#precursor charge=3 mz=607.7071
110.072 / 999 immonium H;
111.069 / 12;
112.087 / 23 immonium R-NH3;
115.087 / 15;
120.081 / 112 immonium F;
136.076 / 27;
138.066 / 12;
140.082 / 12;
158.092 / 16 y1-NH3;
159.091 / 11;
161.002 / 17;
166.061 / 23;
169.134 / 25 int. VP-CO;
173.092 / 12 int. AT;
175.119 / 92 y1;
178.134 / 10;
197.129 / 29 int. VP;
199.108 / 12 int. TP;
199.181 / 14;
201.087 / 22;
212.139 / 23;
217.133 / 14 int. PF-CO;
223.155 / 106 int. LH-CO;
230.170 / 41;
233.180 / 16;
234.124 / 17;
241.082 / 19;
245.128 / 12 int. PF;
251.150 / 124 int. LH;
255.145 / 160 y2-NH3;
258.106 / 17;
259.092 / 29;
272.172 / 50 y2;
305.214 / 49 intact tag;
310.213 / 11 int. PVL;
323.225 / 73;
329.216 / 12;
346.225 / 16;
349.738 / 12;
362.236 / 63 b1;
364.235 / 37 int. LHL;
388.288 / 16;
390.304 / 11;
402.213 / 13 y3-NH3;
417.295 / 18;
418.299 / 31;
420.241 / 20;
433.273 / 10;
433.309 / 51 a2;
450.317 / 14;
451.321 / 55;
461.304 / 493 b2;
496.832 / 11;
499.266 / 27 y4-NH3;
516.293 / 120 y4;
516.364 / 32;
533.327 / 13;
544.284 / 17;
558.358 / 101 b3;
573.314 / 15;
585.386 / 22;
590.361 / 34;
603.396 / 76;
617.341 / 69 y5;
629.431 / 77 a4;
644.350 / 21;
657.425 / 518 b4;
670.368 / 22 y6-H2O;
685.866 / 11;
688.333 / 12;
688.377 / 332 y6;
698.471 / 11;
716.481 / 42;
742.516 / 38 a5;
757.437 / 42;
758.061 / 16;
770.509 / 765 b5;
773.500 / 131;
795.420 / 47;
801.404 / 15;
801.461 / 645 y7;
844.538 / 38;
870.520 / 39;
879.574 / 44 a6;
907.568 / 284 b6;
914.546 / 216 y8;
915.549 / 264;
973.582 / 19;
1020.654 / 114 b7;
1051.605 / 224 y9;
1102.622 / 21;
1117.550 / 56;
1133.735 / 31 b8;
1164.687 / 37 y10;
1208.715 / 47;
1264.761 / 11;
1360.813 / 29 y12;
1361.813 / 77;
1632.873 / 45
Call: [TMTpro]-GVPVLHLIATPFPR - 0.99
Calculated mass: 1820.0997 Da
Precursor mass error: -0.1 ppm
Explained intensity: 77%
Backbone bonds with an ion: 12 of 13
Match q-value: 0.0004
Neutral mass: 1820.099 Da

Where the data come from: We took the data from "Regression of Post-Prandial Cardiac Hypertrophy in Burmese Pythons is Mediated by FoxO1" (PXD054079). This one is from Python bivittatus. Sample details: material: heart ventricle tissue; mixed: pooled feeding timepoints (TMT multiplex). For digestion, trypsin was used. What were the spectra measured on? Q Exactive HF-X. Where isotope peaks gave a fragment's charge, it was converted to its singly charged m/z.